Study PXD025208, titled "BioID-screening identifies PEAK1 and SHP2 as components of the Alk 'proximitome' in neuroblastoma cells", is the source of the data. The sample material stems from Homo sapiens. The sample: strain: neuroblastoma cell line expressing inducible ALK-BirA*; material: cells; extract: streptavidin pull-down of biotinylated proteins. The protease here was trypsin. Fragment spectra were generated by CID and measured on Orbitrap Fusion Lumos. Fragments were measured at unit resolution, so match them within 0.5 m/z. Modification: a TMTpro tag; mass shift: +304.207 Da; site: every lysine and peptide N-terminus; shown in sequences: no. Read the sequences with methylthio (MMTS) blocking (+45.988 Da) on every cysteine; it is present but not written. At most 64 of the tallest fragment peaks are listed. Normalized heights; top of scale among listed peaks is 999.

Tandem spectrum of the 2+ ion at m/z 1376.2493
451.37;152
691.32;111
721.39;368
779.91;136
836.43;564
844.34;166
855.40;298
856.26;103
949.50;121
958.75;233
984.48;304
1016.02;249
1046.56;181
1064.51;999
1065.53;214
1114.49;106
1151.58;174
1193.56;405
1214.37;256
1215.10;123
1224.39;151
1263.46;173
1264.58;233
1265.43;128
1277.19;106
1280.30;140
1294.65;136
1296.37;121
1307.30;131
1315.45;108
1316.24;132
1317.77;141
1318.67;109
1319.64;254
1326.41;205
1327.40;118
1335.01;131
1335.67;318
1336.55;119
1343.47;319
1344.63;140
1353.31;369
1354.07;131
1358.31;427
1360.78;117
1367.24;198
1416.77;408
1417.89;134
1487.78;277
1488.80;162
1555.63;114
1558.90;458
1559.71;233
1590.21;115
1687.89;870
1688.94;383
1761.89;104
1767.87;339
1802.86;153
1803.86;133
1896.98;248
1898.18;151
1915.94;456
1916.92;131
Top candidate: TLSDDLDEAAKEFQEK - 0.99
Modified residues: only the fixed ones | Molecular formula: C102[13C]21H198N22[15N]6O41 | Theoretical neutral mass: 2750.4796 Da | Explained intensity: 68% | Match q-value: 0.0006 | Precursor neutral mass: 2750.484 Da | Residues whose order the peaks leave open: T1-D4, F13-E15
Annotation: 451.37 y1 +K | 855.40 y4 +FQE | 984.48 y5 +E | 1416.77 y6 +K | 1487.78 y7 +A | 1558.90 y8 +A | 779.91 y8(2+) | 1687.89 y9 +E | 844.34 y9(2+) | 1802.86 y10 +D | 1915.94 y11 +L | 958.75 y11(2+) | 1016.02 y12(2+) +D | 721.39 b4 | 836.43 b5 +D | 949.50 b6 +L | 1064.51 b7 +D | 1193.56 b8 +E | 1264.58 b9 +A | 1335.67 b10 +A | 1767.87 b11 +K | 1896.98 b12 +E | 691.32 y3-17 | 1046.56 b7-18 | 1367.24 p-18(2+) | 856.26 y4 isotope | 1065.53 b7 isotope | 1265.43 b9 isotope | 1336.55 b10 isotope | 1417.89 y6 isotope | 1488.80 y7 isotope | 1559.71 y8 isotope | 1688.94 y9 isotope | 1803.86 y10 isotope | 1916.92 y11 isotope